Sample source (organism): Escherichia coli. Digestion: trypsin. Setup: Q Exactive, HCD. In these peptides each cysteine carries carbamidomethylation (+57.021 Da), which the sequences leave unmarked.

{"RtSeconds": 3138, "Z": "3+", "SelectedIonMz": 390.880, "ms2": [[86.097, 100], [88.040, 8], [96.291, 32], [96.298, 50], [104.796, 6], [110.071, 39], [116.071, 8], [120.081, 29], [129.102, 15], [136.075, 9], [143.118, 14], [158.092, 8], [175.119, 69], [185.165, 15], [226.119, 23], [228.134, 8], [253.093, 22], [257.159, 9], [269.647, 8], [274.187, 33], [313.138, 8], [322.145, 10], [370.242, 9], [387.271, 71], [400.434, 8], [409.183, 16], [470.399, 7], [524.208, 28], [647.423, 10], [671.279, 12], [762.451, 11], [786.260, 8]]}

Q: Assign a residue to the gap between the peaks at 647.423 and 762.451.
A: The difference is 115.028, which corresponds to aspartate (D), residue mass 115.027.

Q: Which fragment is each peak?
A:
175.119 → y1 +R
274.187 → y2 +V
387.271 → y3 +L
647.423 → y5 +FI
762.451 → y6 +D
409.183 → b4
524.208 → b5 +D
671.279 → b6 +F
158.092 → y1-NH3
257.159 → y2-NH3
370.242 → y3-NH3
88.040 → a1
253.093 → internal HD
86.097 → imm L/I
110.071 → imm H
120.081 → imm F

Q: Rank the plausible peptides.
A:
1. N[Deamidated]GVHDFILVR - 0.95

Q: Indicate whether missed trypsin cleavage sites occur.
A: Missed cleavages: none.

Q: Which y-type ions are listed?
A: y1, y2, y3, y5 and y6.

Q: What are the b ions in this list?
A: b4, b5 and b6.